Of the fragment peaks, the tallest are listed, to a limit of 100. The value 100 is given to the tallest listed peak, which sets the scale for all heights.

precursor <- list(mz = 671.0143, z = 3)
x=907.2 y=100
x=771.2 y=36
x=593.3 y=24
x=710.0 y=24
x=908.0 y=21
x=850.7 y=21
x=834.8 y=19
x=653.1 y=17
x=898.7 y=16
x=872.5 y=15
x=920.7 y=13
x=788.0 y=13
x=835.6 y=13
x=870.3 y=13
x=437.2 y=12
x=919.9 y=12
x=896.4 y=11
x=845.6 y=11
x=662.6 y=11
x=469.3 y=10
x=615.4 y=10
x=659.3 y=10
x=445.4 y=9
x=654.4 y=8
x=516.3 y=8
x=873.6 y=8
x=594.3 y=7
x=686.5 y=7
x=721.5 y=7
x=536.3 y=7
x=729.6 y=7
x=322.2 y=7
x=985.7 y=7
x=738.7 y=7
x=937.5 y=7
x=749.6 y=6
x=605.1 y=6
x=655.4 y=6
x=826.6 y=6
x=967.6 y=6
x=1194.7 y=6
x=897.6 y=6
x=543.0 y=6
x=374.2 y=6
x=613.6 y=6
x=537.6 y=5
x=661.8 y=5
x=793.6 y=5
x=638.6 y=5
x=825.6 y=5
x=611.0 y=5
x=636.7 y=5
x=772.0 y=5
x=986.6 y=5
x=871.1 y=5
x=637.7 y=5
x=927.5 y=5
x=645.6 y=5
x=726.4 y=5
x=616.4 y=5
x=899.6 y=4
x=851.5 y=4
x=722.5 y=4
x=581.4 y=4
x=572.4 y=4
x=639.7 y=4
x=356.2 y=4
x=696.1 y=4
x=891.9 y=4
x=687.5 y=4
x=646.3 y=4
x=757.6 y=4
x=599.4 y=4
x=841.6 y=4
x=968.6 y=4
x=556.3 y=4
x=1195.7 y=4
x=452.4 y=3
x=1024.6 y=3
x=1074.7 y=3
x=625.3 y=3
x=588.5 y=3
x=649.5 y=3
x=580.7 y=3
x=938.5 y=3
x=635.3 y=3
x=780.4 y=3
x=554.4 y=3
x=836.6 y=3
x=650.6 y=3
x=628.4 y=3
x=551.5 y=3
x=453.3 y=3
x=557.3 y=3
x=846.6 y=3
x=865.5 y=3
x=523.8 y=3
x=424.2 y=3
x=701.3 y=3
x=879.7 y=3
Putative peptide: VVINKPEFFSEQGVDFR (confidence 99%)
Share of listed intensity explained: 33%
Ions assigned: 322.2: y2, 437.2: y3, 469.3: y8++, 554.4: b5, 593.3: y5, 594.3: y5 M+1, 710.0: b12++, 721.5: y6, 722.5: y6 M+1, 780.4: b7, 788.0: b14++, 845.6: b15++, 850.7: y14++ or y7, 907.2: y15++, 927.5: b8, 937.5: y8, 938.5: y8 M+1, 1074.7: b9

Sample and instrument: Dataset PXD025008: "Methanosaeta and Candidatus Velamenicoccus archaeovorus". Sample conditions: run type: fraction series; organism: Methanosaeta and Candidatus Velamenicoccus archaeovorus (enrichment culture); material: cells; medium: methanogenic medium with limonene as carbon source; fraction: gel slice 02. The digest was prepared with trypsin. Which instrument and fragmentation? LTQ Orbitrap Velos and CID. Fragment m/z values are accurate only to about 0.5.